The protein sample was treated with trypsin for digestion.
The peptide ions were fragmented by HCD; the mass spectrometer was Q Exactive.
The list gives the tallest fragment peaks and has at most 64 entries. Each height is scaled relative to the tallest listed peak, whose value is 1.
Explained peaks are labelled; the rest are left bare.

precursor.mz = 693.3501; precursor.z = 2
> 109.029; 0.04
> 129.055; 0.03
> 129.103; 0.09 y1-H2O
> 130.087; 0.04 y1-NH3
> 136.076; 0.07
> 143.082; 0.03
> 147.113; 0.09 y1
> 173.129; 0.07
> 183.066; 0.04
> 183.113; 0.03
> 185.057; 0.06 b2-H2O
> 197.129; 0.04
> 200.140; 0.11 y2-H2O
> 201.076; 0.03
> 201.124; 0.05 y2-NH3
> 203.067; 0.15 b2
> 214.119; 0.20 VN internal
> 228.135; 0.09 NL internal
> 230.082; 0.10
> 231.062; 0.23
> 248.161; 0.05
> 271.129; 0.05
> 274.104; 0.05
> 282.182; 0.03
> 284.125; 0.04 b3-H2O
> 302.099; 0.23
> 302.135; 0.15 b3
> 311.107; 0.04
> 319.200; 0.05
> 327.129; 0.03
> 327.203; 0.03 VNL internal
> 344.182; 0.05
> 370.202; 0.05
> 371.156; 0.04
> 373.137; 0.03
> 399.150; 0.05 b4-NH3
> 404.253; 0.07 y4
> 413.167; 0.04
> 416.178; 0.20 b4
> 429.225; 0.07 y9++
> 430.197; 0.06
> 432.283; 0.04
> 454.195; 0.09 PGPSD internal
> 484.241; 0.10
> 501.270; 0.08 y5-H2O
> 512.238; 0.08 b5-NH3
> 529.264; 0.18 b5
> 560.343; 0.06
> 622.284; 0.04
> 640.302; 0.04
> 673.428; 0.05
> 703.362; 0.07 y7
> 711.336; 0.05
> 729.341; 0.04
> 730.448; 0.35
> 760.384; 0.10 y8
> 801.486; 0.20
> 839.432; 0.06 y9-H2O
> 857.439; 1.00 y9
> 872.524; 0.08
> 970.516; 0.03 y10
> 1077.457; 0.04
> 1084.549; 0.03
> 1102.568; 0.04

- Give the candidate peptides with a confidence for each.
  SDVNLPGPSDSVAK
Estimated probability: 99%
Other contenders: none

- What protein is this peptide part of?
  Peroxidase 69 (PER69, Q96511, Arabidopsis thaliana), residues 163 to 176.

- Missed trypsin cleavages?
  There are none.

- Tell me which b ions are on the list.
  b2, b3, b4 and b5.